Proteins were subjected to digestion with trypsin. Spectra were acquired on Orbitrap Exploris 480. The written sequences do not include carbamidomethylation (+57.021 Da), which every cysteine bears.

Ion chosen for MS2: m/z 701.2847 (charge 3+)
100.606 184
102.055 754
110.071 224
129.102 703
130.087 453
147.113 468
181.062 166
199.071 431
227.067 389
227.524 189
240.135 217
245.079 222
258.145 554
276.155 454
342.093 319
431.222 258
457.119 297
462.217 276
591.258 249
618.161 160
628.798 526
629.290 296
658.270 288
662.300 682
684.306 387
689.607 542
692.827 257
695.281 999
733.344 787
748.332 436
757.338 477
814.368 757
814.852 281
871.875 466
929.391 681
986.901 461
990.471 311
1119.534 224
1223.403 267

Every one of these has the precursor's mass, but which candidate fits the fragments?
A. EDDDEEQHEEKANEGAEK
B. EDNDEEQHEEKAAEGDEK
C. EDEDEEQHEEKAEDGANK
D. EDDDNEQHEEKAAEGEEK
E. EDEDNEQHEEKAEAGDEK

D

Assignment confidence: secure, 99%
Interpreted peaks: 695.28 precursor-H2O+++, 733.34 y7, 814.37 y14++, 102.06 a1, 129.10 y1-H2O, 662.30 y6, 929.39 y16++, 258.15 y2-H2O, 628.80 y11++, 757.34 y13++, 147.11 y1, 871.88 y15++, 986.90 y17++, 276.16 y2, 130.09 y1-NH3, 748.33 y13-H2O++, 227.07 b2-H2O, 684.31 y12-NH3++, 342.09 b3-H2O, 990.47 y9, 457.12 b4-H2O, 658.27 y17+++, 462.22 y4, 1223.40 b10-H2O, 431.22 y8++, 692.83 y12++, 591.26 y5, 110.07 imm H, 1119.53 y10, 245.08 b2